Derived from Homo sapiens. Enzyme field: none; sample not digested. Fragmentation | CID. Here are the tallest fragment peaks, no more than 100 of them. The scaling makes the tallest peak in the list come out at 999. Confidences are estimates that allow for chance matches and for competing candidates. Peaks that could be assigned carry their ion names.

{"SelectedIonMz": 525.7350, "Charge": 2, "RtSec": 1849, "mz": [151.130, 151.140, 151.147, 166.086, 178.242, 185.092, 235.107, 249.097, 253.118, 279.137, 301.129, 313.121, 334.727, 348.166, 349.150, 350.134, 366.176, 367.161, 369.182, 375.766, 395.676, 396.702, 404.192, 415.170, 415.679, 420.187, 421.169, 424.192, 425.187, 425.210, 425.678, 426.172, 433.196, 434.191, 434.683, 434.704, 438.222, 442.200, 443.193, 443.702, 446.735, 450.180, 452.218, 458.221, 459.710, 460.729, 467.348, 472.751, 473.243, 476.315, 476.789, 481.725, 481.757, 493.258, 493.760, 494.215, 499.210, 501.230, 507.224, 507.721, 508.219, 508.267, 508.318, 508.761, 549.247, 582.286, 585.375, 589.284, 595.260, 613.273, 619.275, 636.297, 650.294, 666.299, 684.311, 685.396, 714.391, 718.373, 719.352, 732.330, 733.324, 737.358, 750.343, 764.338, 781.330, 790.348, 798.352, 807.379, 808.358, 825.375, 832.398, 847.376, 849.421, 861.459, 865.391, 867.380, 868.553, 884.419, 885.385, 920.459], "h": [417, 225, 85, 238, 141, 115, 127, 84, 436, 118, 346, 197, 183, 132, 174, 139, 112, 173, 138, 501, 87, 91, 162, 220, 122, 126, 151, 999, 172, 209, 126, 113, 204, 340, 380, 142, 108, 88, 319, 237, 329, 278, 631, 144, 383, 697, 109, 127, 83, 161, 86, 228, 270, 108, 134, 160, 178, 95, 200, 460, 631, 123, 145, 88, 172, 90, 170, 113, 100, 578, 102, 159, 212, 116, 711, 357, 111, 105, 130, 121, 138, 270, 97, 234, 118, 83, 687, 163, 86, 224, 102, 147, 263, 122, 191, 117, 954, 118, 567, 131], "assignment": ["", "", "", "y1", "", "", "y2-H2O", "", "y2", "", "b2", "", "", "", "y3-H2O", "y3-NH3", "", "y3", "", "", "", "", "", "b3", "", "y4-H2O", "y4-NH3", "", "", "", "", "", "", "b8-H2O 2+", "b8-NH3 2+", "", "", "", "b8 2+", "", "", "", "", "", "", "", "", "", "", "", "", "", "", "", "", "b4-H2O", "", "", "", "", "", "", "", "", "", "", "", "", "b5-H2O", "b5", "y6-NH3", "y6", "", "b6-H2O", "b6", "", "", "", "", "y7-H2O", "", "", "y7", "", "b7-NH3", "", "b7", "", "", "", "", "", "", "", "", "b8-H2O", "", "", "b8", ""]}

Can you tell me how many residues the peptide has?
Peptide length = 9 residues.

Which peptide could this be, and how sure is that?
  YHNPTANSF: 99%

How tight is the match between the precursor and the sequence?
Calc. m/z 525.7356, error -1.2 ppm.

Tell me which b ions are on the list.
b2, b3, b5, b6, b7 and b8.

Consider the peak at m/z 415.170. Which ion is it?
Identity of m/z 415.170: b3 - the first 3 residues (YHN), charge 1+.

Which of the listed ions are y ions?
y1, y2, y3, y6 and y7.